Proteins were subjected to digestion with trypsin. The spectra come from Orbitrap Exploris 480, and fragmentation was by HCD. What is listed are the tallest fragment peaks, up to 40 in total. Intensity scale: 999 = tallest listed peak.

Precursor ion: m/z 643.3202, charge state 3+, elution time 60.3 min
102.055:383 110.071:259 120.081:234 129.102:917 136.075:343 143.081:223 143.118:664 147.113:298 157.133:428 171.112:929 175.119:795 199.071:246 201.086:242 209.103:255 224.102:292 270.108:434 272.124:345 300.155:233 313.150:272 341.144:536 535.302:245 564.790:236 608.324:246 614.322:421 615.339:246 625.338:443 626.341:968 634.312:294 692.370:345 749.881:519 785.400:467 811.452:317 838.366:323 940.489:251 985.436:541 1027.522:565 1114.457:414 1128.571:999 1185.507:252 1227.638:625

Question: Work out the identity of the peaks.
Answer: {"175.119": "y1", "535.302": "y4", "811.452": "y6", "940.489": "y7", "1027.522": "y8", "1128.571": "y9", "564.790": "y9++", "1227.638": "y10", "614.322": "y10++", "692.370": "y12++", "749.881": "y13++", "785.400": "y14++", "199.071": "b2-H2O", "270.108": "b3-H2O", "341.144": "b4-H2O", "102.055": "a1", "143.081": "int AA", "272.124": "int DGV", "136.075": "imm Y"}

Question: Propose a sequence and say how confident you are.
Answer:
1) ESAAADGVVTSEYITMKR	almost certain

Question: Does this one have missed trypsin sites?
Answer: 1 found, after K17.

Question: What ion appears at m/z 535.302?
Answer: Peak m/z 535.302 -> y4: the last 4 residues (TMKR), charge 1+.

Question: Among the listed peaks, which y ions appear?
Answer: y1, y4, y6, y7, y8, y9, y10, y12, y13 and y14.